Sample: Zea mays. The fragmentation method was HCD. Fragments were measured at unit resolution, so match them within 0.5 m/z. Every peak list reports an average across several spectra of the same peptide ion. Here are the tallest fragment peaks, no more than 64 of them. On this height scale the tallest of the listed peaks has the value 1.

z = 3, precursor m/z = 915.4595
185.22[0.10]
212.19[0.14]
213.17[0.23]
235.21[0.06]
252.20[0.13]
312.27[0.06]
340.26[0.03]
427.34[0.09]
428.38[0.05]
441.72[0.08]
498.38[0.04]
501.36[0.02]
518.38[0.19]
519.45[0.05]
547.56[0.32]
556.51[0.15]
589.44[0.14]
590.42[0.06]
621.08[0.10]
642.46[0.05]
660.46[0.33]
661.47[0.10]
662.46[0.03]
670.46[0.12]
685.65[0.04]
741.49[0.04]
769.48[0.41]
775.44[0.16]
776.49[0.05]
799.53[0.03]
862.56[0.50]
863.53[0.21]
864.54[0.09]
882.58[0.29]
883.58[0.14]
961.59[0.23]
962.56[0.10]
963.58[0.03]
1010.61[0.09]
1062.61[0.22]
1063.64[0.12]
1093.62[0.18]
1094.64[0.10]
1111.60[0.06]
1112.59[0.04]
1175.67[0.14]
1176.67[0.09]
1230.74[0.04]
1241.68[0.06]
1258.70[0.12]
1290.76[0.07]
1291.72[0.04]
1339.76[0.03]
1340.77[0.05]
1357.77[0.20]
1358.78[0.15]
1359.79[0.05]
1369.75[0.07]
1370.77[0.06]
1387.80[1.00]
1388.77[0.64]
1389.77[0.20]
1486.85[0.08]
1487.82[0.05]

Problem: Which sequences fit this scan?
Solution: NHSPSFVIQTFVPDLTVSDAAGSAQR
How sure: 0.99

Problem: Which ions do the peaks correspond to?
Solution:
y_5 518.38
y_6 589.44
y_7 660.46
y_8 775.44
y_9 862.56
y_10 961.59
y_11 1062.61
y_12 1175.67
y_13 1290.76
y_14 1387.80
y_15 1486.85
b_2 252.20
b_6 670.46
b_7 769.48
b_8 882.58
b_9 1010.61
b_10++ 556.51
b_11 1258.70
b_12 1357.77
y_5-NH3 501.36
y_14-H2O 1369.75
y_14-H2O++ 685.65
b_2-NH3 235.21
b_10-H2O 1093.62
b_10-H2O++ 547.56
b_11-NH3 1241.68
b_11-H2O++ 621.08
b_12-H2O 1339.76
b_12-NH3 1340.77
a_7 741.49
a_11 1230.74
y_5 isotope 519.45
y_6 isotope 590.42
y_7 isotope 661.47
y_9 isotope 863.53
b_8 isotope 883.58
y_10 isotope 962.56
y_11 isotope 1063.64
y_12 isotope 1176.67
y_13 isotope 1291.72
b_12 isotope 1358.78
y_14 isotope 1388.77
y_15 isotope 1487.82